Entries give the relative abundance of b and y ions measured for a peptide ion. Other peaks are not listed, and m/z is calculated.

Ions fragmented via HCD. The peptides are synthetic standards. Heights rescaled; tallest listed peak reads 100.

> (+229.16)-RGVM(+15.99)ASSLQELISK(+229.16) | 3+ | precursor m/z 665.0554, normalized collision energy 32
376.276	21	y1
424.237	3	b6²⁺
463.308	100	y2
467.753	12	b7²⁺
524.295	15	b8²⁺
576.392	74	y3
588.324	35	b9²⁺
652.845	97	b10²⁺
689.476	32	y4
709.387	56	b11²⁺
765.929	18	b12²⁺
809.445	6	b13²⁺
818.518	26	y5
934.498	3	b7
946.577	9	y6
1047.582	6	b8
1304.683	6	b10

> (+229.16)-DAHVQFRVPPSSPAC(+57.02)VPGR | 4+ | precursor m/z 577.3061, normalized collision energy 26
165.100	2	y3²⁺
175.119	4	y1
277.150	8	b3²⁺
294.650	6	y5²⁺
326.684	4	b4²⁺
329.193	31	y3
345.197	7	b1
378.695	93	y7²⁺
390.714	4	b5²⁺
422.211	14	y8²⁺
427.242	10	b9³⁺
428.262	15	y4
459.593	4	b10³⁺
488.603	10	b11³⁺
517.614	35	b12³⁺
542.298	3	b7²⁺
553.293	9	b3
573.644	24	b14³⁺
588.292	41	y5
591.833	6	b8²⁺
626.988	12	b15³⁺
654.676	6	y18³⁺
659.329	21	y6
660.010	5	b16³⁺
732.401	25	b11²⁺
756.382	19	y7
763.898	4	y14²⁺
775.917	100	b12²⁺
827.928	9	y15²⁺
859.962	15	b14²⁺
930.446	3	y9

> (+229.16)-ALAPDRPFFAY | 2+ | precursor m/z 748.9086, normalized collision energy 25
182.081	6	y1
253.118	9	y2
301.207	68	b1
400.187	6	y3
414.291	66	b2
427.258	58	b6²⁺
485.328	100	b3
549.319	8	b8²⁺
622.853	36	b9²⁺
644.308	9	y5
658.372	87	b10²⁺
697.408	57	b5
800.409	38	y6
1012.489	17	y8
1083.526	9	y9
1196.610	4	y10

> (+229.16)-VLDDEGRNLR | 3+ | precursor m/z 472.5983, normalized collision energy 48
175.119	100	y1
288.203	24	y2
308.188	44	y5²⁺
329.239	82	b1
372.709	42	y6²⁺
402.246	34	y3
430.223	18	y7²⁺
442.323	30	b2
487.736	5	y8²⁺
507.775	5	b7²⁺
557.350	29	b3
558.347	8	y4
672.377	27	b4
859.438	3	y7

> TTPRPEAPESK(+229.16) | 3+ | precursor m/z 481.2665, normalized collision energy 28
203.103	13	b2
232.158	2	y2²⁺
345.205	19	y4²⁺
376.276	3	y1
463.308	15	y2
571.822	1	y8²⁺
592.350	7	y3
620.348	100	y9²⁺
670.872	1	y10²⁺
682.352	2	b6
689.403	3	y4
753.389	9	b7

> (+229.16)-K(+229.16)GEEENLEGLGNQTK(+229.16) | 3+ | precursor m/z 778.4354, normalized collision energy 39
294.218	3	b1²⁺
322.728	3	b2²⁺
376.276	41	y1
387.250	18	b3²⁺
451.771	22	b4²⁺
477.323	35	y2
516.292	39	b5²⁺
573.314	100	b6²⁺
605.382	11	y3
629.856	23	b7²⁺
644.450	1	b2
694.377	23	b8²⁺
719.425	7	y4
722.888	27	b9²⁺
773.492	3	b3
776.446	22	y5
779.430	3	b10²⁺
807.941	2	b11²⁺
864.962	1	b12²⁺
889.530	3	y6
902.535	3	b4
946.552	10	y7
1031.577	3	b5
1075.594	4	y8
1145.620	6	b6
1258.704	1	b7

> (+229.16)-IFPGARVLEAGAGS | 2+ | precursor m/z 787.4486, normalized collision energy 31
106.050	1	y1
163.071	6	y2
234.108	2	y3
291.130	4	y4
343.254	100	b1
362.167	5	y5
485.805	3	b7²⁺
490.323	69	b2
491.210	2	y6
542.347	6	b8²⁺
606.869	31	b9²⁺
616.325	1	y13²⁺
642.387	11	b10²⁺
644.397	2	b4
670.898	17	b11²⁺
706.417	32	b12²⁺
715.434	4	b5
734.927	30	b13²⁺
859.463	1	y9
987.522	4	y11
1083.688	1	b8
1084.575	43	y12
1212.730	2	b9
1231.643	32	y13
1283.767	1	b10
1340.789	1	b11

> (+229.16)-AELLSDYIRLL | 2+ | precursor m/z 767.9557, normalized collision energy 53
132.102	2	y1
245.186	5	y2
301.207	42	b1
401.287	8	y3
430.250	100	b2
514.371	3	y4
543.334	63	b3
656.418	17	b4
677.434	13	y5
743.450	6	b5
858.477	38	b6
879.493	2	y7
992.578	2	y8
1021.540	2	b7

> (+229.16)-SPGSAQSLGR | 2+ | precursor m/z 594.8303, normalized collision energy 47
175.119	100	y1
232.140	18	y2
317.202	90	b1
345.224	19	y3
414.255	4	b2
432.257	24	y4
471.276	21	b3
558.308	64	b4
560.315	9	y5
629.346	56	b5
631.352	12	y6
718.384	9	y7
757.404	30	b6
775.406	26	y8
844.436	18	b7
872.458	65	y9
1014.542	10	b9

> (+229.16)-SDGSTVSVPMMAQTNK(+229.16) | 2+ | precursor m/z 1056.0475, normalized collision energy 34
317.202	16	b1
376.276	47	y1
432.229	95	b2
489.251	16	b3
490.319	37	y2
576.283	26	b4
591.366	47	y3
677.330	47	b5
719.425	32	y4
776.399	53	b6
790.462	26	y5
863.431	95	b7
921.503	16	y6
962.499	84	b8
1149.596	100	y8
1190.592	5	b10
1248.664	11	y9
1335.696	16	y10

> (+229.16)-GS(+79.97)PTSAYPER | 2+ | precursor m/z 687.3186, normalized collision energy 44
175.119	100	y1
287.192	44	b1
304.162	3	y2
401.214	33	y3
454.190	8	b2
564.278	10	y4
635.315	9	y5
722.347	9	y6
823.394	4	y7
920.447	26	y8

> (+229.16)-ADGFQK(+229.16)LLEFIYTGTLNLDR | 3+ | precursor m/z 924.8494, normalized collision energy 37
175.119	100	y1
290.146	4	y2
301.207	17	b1
403.230	5	y3
416.234	56	b2
473.256	8	b3
553.324	39	b6²⁺
609.866	60	b7²⁺
620.324	10	b4
630.357	5	y5
666.408	46	b8²⁺
730.929	88	b9²⁺
748.383	15	b5
788.426	20	y7
804.464	78	b10²⁺
861.006	31	b11²⁺
889.474	21	y8
942.537	13	b12²⁺
1052.537	32	y9
1165.621	14	y10
1179.157	10	y18²⁺
1299.715	8	b19²⁺
1312.690	17	y11
1441.732	11	y12
1554.816	7	y13

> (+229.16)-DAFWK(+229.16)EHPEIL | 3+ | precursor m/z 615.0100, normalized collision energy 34
132.102	3	y1
245.186	9	y2
345.197	9	b1
374.229	1	y3
416.234	5	b2
471.281	16	y4
553.824	29	b5²⁺
563.303	8	b3
618.345	100	b6²⁺
686.874	95	b7²⁺
749.382	2	b4
799.922	5	b9²⁺
1235.682	2	b6

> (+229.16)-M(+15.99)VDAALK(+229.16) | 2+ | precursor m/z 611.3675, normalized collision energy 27
376.276	52	y1
377.206	23	b1
476.274	22	b2
489.360	16	y2
560.397	13	y3
591.301	74	b3
631.434	100	y4
662.338	9	b4
733.375	12	b5
746.461	17	y5
845.529	19	y6
846.459	13	b6